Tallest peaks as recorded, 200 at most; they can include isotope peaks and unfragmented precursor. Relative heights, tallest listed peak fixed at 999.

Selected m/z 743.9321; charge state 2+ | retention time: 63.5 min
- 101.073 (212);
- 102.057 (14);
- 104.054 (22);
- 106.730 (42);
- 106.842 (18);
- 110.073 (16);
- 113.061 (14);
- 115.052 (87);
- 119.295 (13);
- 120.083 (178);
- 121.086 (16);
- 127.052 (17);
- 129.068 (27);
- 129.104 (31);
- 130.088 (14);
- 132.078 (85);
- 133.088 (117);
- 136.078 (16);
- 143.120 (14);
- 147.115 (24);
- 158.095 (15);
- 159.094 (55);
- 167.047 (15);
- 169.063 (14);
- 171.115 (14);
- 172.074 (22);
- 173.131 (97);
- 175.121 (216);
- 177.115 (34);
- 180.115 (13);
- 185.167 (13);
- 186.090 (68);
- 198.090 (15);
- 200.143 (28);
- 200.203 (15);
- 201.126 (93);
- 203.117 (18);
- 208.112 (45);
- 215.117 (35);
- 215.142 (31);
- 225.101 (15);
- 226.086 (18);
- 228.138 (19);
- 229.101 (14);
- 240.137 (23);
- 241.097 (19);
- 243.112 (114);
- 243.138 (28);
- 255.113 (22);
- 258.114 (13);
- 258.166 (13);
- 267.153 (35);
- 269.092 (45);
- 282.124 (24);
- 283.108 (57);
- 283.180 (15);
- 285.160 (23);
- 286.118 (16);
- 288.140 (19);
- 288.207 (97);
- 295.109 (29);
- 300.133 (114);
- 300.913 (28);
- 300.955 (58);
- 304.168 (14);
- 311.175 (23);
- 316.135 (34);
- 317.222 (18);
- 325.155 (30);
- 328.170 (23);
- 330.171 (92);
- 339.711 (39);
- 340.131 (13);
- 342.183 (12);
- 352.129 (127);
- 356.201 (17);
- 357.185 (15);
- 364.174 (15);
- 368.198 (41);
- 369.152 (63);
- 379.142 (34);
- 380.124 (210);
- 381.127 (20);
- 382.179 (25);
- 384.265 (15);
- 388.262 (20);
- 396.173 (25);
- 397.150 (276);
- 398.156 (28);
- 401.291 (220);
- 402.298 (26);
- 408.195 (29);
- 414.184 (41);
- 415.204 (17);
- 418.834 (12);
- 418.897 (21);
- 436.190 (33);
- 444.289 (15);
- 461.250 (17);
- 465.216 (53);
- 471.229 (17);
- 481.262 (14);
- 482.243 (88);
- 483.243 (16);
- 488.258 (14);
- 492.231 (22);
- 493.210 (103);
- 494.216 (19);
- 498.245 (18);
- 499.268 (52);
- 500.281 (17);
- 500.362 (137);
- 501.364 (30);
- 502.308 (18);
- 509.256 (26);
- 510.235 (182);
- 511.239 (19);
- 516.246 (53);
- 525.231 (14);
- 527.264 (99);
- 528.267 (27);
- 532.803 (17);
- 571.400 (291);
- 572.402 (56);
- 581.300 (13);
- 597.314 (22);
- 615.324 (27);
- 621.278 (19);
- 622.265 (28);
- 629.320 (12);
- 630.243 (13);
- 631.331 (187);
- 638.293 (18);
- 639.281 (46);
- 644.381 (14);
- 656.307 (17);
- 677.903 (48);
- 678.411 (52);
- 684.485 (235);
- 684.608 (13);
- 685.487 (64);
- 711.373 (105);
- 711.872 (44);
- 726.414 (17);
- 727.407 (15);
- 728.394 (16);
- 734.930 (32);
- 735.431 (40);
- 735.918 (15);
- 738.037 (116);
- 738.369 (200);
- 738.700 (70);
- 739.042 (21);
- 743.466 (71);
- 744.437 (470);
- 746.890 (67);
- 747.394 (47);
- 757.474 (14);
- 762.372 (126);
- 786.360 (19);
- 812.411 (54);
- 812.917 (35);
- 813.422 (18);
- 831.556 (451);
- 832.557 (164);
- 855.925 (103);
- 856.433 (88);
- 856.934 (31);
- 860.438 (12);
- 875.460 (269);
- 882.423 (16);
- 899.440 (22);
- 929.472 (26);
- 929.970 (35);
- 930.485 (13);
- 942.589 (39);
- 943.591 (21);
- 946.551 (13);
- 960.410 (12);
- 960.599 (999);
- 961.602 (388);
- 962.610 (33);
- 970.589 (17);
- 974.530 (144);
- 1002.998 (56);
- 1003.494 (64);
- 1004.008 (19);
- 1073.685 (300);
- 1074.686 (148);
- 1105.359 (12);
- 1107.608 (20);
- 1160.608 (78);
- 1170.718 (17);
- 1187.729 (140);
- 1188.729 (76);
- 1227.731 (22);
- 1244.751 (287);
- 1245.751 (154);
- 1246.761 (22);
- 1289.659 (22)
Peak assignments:
| m/z | ion |
|---|---|
| 175.121 | y1 +R |
| 288.207 | y2 +I |
| 401.291 | y3 +L |
| 500.362 | y4 +V |
| 571.400 | y5 +A |
| 684.485 | y6 +L |
| 831.556 | y7 +F |
| 960.599 | y8 +E |
| 1073.685 | y9 +I |
| 1187.729 | y10 +N |
| 1244.751 | y11 +G |
| 115.052 | b2 +GG |
| 243.112 | b3 +Q |
| 300.133 | b4 +G |
| 527.264 | b6 +NI |
| 656.307 | b7 +E |
| 158.095 | y1-NH3 |
| 384.265 | y3-NH3 |
| 942.589 | y8-H2O |
| 1227.731 | y11-NH3 |
| 677.903 | y12-H2O^2 |
| 225.101 | b3-H2O |
| 226.086 | b3-NH3 |
| 282.124 | b4-H2O |
| 283.108 | b4-NH3 |
| 397.150 | b5-NH3 |
| 509.256 | b6-H2O |
| 510.235 | b6-NH3 |
| 638.293 | b7-H2O |
| 639.281 | b7-NH3 |
| 899.440 | b9-NH3 |
| 215.117 | a3 |
| 499.268 | a6 |
| 734.930 | precursor-H2O^2 |
| 143.120 | internal-AV-CO |
| 171.115 | internal-AV |
| 172.074 | internal-GN |
| 186.090 | internal-GQ |
| 200.143 | internal-NI-CO |
| 215.142 | internal-IE-CO |
| 228.138 | internal-NI |
| 243.138 | internal-IE |
| 285.160 | internal-GNI |
| 101.073 | Q immonium |
| 102.057 | E immonium |
| 120.083 | F immonium |
| 121.086 | F immonium iso1 |
| 398.156 | b5-NH3 iso1 |
| 402.298 | y3 iso1 |
| 501.364 | y4 iso1 |
| 511.239 | b6-NH3 iso1 |
| 528.267 | b6 iso1 |
| 572.402 | y5 iso1 |
| 685.487 | y6 iso1 |
| 735.431 | precursor-H2O^2 iso1 |
| 832.557 | y7 iso1 |
| 943.591 | y8-H2O iso1 |
| 961.602 | y8 iso1 |
| 962.610 | y8 iso2 |
| 1074.686 | y9 iso1 |
| 1188.729 | y10 iso1 |
| 1245.751 | y11 iso1 |
| 1246.761 | y11 iso2 |
Rank 1: GGQGNIEFLAVLIR, high, 99%
Modifications: none
Molecular formula: C67H111N19O19
Error: +13.0 ppm
Bonds covered: 12 of 13
Observed mass: 1485.850 Da
Order not shown by the fragments: none

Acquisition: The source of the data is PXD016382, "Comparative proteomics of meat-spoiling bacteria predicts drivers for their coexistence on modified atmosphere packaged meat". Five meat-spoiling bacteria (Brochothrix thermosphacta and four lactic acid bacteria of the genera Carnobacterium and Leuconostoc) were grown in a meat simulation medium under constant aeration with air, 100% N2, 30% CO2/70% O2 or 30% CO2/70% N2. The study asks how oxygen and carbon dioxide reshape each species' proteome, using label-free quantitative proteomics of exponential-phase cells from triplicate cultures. Experimental condition: material: bacterial cells; medium: meat simulation medium; time: exponential growth phase. Digestion protease: trypsin. Fragmentation by HCD; spectra measured on Q Exactive HF-X.